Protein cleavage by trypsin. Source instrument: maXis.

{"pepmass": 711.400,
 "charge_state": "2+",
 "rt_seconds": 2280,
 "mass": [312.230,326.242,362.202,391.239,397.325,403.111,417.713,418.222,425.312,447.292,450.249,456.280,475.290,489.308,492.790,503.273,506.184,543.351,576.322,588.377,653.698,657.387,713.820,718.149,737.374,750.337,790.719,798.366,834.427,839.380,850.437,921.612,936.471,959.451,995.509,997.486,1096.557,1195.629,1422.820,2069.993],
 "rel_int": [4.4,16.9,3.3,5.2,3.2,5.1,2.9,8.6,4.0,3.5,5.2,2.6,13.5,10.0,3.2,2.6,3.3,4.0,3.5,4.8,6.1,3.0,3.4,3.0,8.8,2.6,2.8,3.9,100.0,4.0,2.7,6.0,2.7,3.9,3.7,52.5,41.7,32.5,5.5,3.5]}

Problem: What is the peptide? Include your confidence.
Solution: LLVVYPWTQRF
Posterior probability: 99%

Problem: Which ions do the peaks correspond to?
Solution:
450.249	y_3+
737.374	y_5+
834.427	y_6+
417.713	y_6++
997.486	y_7+
1096.557	y_8+
1195.629	y_9+
326.242	b_3+
425.312	b_4+
588.377	b_5+
312.230	internal LVV
475.290	internal LVVY

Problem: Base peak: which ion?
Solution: m/z 834.427: y_6+, the last 6 residues (PWTQRF), charge 1+.

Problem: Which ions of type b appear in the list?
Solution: b3, b4 and b5.